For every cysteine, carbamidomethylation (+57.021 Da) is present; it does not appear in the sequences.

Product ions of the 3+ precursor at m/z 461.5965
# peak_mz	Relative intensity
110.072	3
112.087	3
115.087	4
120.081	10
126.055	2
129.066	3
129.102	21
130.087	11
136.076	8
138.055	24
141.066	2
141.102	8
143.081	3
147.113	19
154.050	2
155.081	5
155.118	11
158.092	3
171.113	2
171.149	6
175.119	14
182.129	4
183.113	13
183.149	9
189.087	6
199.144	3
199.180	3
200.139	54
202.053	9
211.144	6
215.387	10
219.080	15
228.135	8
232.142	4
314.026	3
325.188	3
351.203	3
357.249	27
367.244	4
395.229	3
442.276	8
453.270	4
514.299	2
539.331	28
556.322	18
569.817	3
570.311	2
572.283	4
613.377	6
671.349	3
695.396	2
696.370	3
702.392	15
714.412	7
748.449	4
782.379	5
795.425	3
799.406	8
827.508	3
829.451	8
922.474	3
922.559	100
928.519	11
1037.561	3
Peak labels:
- 112.09: immonium R-NH3
- 129.10: y1-H2O
- 130.09: y1-NH3
- 147.11: y1
- 200.14: a2
- 228.14: b2
- 357.25: y3
- 514.30: y9^2
- 569.82: y10-NH3^2
- 829.45: y7
- 928.52: y8
Putative IDs:
#1 NIQVVSNRDPLK | 0.99
Theoretical neutral mass: 1381.7678 Da; Mass error: -0.1 ppm; Matched intensity: 27%; Protein match: Glyceraldehyde-3-phosphate dehydrogenase (LOC100829538, A0A0Q3LKL4); Protein's organism: Brachypodium distachyon; Precursor neutral mass: 1381.768 Da; Order not shown by the fragments: N1-I2, S6-D9, P10-L11

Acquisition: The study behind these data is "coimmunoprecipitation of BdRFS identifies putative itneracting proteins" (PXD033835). Derived from Brachypodium distachyon. Sample details: material: leaf; health: healthy; extract: co-immunoprecipitation eluate, in-gel trypsin digest. The enzyme used for digestion was trypsin. Run on Q Exactive HF. Peaks come from MaxQuant's processed lists, in which most multiply charged fragments are given as 1+.